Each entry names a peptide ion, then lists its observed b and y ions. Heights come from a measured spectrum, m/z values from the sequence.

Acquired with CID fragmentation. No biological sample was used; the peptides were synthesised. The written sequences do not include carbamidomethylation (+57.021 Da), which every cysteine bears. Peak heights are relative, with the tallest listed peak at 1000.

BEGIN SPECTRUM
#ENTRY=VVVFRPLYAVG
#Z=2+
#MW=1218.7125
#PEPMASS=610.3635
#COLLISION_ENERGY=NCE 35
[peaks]
199.14  20 "b2"
246.14  10 "y3"
298.21  10 "b3"
409.21  10 "y4"
445.28  10 "b4"
487.79  20 "b8^2"
511.30  30 "y9^2"
523.31  560 "b9^2"
572.85  1000 "b10^2"
601.38  70 "b5"
619.34  30 "y6"
775.45  20 "y7"
811.52  30 "b7"
922.51  40 "y8"
974.58  70 "b8"
1021.58  80 "y9"
1045.62  260 "b9"
END SPECTRUM

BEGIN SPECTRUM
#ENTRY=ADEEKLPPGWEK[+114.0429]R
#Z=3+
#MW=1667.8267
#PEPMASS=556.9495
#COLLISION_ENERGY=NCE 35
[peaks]
175.12  20 "y1"
187.07  110 "b2"
273.65  20 "y3^2"
316.11  50 "b3"
366.69  120 "y4^2"
392.20  100 "b7^2"
395.20  20 "y5^2"
417.26  200 "y2"
440.72  50 "b8^2"
443.73  190 "y6^2"
445.16  70 "b4"
469.23  40 "b9^2"
492.26  820 "y7^2"
546.30  260 "y3"
548.80  230 "y8^2"
573.25  90 "b5"
612.85  270 "y9^2"
626.80  60 "b11^2"
677.37  470 "y10^2"
686.34  350 "b6"
732.38  230 "y4"
741.89  1000 "y11^2"
747.86  30 "b12^2"
783.39  80 "b7"
789.40  200 "y5"
799.40  200 "y12^2"
886.45  170 "y6"
937.46  100 "b9"
983.51  50 "y7"
END SPECTRUM

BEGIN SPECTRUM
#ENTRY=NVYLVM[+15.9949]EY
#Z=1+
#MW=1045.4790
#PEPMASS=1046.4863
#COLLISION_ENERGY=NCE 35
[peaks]
377.18  160 "b3"
458.16  220 "y3"
490.27  270 "b4"
557.23  240 "y4"
589.33  450 "b5"
670.31  210 "y5"
736.37  360 "b6"
833.37  610 "y6"
865.41  1000 "b7"
932.44  30 "y7"
END SPECTRUM

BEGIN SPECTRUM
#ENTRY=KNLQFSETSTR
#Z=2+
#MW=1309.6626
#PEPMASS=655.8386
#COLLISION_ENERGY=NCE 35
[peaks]
243.15  56 "b2"
276.17  28 "y2"
340.66  14 "y6^2"
356.23  113 "b3"
363.20  70 "y3"
464.25  408 "y4"
484.29  42 "b4"
534.77  28 "y9^2"
591.79  42 "y10^2"
593.29  127 "y5"
631.36  113 "b5"
680.32  535 "y6"
827.39  916 "y7"
847.43  169 "b7"
948.48  42 "b8"
955.45  676 "y8"
1035.51  28 "b9"
1068.53  774 "y9"
1136.56  42 "b10"
1182.57  1000 "y10"
END SPECTRUM

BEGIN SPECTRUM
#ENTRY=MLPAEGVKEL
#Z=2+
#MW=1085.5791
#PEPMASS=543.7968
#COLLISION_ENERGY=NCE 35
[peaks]
245.13  150 "b2"
261.14  10 "y2"
342.18  20 "b3"
389.24  90 "y3"
413.22  70 "b4"
413.73  30 "b8^2"
421.73  1000 "y8^2"
478.28  300 "y9^2"
488.31  10 "y4"
599.29  10 "b6"
674.37  40 "y6"
698.35  90 "b7"
745.41  10 "y7"
826.45  50 "b8"
842.46  460 "y8"
955.49  70 "b9"
END SPECTRUM

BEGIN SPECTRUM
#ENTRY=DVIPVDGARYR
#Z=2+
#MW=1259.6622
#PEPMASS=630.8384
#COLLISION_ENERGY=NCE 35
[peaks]
215.10  60 "b2"
311.67  870 "y5^2"
328.19  30 "b3"
338.18  30 "y2"
369.19  350 "y6^2"
425.24  50 "b4"
467.25  1000 "y8^2"
524.31  200 "b5"
565.32  10 "y4"
573.32  850 "y10^2"
622.34  860 "y5"
737.37  110 "y6"
836.44  20 "y7"
923.49  10 "b9"
933.49  200 "y8"
1086.56  30 "b10"
END SPECTRUM

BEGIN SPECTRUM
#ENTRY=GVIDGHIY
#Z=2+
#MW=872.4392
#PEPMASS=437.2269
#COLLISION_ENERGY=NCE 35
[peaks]
157.10  240 "b2"
182.08  30 "y1"
270.18  160 "b3"
359.18  750 "y6^2"
385.21  80 "b4"
408.72  20 "y7^2"
489.25  120 "y4"
604.27  500 "y5"
692.37  50 "b7"
717.36  1000 "y6"
END SPECTRUM

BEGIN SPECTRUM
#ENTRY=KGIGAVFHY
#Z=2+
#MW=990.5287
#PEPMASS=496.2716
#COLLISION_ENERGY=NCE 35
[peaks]
182.08  50 "y1"
186.12  30 "b2"
299.21  70 "b3"
319.14  270 "y2"
337.21  10 "b7^2"
356.23  40 "b4"
403.71  30 "y7^2"
405.73  1000 "b8^2"
427.27  90 "b5"
432.22  40 "y8^2"
466.21  190 "y3"
526.33  160 "b6"
565.28  100 "y4"
636.31  80 "y5"
673.40  1000 "b7"
693.34  340 "y6"
806.42  170 "y7"
810.46  250 "b8"
863.44  720 "y8"
END SPECTRUM

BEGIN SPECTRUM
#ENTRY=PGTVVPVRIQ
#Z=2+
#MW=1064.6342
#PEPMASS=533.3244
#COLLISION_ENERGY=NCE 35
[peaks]
256.13  60 "b3"
260.16  50 "y2"
306.70  20 "y5^2"
355.20  150 "b4"
356.23  40 "y6^2"
403.75  20 "b8^2"
405.76  20 "y7^2"
416.26  100 "y3"
454.27  430 "b5"
460.29  90 "b9^2"
484.80  30 "y9^2"
515.33  200 "y4"
551.32  20 "b6"
612.38  1000 "y5"
650.39  60 "b7"
711.45  240 "y6"
806.49  20 "b8"
810.52  50 "y7"
911.57  30 "y8"
919.57  90 "b9"
968.59  20 "y9"
END SPECTRUM

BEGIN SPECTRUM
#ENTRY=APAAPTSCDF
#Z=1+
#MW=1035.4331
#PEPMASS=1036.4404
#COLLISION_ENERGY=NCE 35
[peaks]
441.14  20 "y3"
509.27  30 "b6"
528.18  30 "y4"
596.30  30 "b7"
629.22  10 "y5"
726.28  1000 "y6"
756.33  60 "b8"
797.31  360 "y7"
868.35  30 "y8"
871.36  210 "b9"
965.40  60 "y9"
END SPECTRUM